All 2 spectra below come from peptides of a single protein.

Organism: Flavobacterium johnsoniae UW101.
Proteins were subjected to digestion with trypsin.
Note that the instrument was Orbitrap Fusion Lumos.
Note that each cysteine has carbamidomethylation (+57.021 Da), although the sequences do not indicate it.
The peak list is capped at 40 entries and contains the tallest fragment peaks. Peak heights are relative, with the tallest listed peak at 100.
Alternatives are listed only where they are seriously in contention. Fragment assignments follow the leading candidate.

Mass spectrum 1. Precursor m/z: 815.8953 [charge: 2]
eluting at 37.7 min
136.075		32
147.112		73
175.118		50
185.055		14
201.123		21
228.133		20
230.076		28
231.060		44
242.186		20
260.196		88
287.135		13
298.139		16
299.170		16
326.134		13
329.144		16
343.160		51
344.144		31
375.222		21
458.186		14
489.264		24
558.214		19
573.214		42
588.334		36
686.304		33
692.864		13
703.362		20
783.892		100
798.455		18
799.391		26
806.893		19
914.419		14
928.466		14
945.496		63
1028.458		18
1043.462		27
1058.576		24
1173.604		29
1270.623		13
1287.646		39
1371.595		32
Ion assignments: 147.112 is y1 | 260.196 is y2 | 375.222 is y3 | 489.264 is y4 | 588.334 is y5 | 703.362 is y6 | 945.496 is y8 | 1058.576 is y9 | 1173.604 is y10 | 1287.646 is y11 | 231.060 is b2 | 344.144 is b3 | 458.186 is b4 | 573.214 is b5 | 1043.462 is b9 | 1371.595 is b12 | 242.186 is y2-H2O | 799.391 is y7-H2O | 928.466 is y8-NH3 | 1270.623 is y11-NH3 | 326.134 is b3-H2O | 806.893 is precursor-H2O^2+ | 228.133 is internal IN | 230.076 is internal ND | 329.144 is internal NDV | 343.160 is internal DIN
Suggested sequence: DDINDLKNDVNDLK
How sure: secure
Other possibilities: n/a

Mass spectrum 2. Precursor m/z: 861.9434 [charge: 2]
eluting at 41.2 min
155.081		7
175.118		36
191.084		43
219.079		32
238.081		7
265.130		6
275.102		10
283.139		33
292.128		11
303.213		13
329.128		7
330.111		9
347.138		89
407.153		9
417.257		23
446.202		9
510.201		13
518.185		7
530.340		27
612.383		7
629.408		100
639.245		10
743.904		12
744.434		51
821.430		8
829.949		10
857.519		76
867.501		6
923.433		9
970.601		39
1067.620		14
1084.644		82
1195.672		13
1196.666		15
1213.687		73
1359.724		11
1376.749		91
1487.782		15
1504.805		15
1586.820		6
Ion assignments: 175.118 is y1 | 303.213 is y2 | 417.257 is y3 | 530.340 is y4 | 629.408 is y5 | 744.434 is y6 | 857.519 is y7 | 970.601 is y8 | 1084.644 is y9 | 1213.687 is y10 | 1376.749 is y11 | 1504.805 is y12 | 219.079 is b2 | 347.138 is b3 | 510.201 is b4 | 639.245 is b5 | 612.383 is y5-NH3 | 1067.620 is y9-NH3 | 1195.672 is y10-H2O | 1196.666 is y10-NH3 | 1359.724 is y11-NH3 | 1487.782 is y12-NH3 | 743.904 is y12-H2O^2+ | 155.081 is b2-CH4SO | 283.139 is b3-CH4SO | 329.128 is b3-H2O | 330.111 is b3-NH3 | 446.202 is b4-CH4SO | 191.084 is a2 | 829.949 is precursor-CH4SO^2+ | 292.128 is internal QY | 407.153 is internal YEN
Suggested sequence: M[Oxidation]AQYENLLDVLNKR
How sure: secure
Other possibilities: n/a

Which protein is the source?
PKD domain containing protein (Fjoh_1873, A5FIR6).

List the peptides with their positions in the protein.
DDINDLKNDVNDLK (20-33), MAQYENLLDVLNKR (36-49).

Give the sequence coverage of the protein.
28/519 residues (5%).